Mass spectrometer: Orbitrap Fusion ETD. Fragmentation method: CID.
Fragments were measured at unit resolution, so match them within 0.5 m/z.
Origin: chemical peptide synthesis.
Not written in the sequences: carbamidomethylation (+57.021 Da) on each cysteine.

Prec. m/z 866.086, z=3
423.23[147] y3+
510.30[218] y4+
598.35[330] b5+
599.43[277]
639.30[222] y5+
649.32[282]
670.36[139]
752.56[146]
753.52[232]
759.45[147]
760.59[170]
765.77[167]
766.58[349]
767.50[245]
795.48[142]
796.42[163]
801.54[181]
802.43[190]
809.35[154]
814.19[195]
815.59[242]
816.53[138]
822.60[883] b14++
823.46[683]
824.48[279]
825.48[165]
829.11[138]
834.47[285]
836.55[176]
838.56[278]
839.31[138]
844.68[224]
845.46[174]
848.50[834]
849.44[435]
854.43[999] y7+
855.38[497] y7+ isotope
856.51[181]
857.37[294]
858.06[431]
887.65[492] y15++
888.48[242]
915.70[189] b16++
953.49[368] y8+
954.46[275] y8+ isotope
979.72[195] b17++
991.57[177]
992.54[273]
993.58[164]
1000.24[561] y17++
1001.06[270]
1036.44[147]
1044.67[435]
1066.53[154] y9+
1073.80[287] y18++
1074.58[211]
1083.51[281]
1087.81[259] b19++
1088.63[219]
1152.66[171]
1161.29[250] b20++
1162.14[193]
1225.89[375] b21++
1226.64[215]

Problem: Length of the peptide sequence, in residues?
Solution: Peptide length = 22 residues.

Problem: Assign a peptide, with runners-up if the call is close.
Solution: SHLIFPQPNYADM[+15.9949]LVSQESFEK
How sure: 0.99

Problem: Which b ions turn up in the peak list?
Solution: b5, b14, b16, b17, b19, b20 and b21.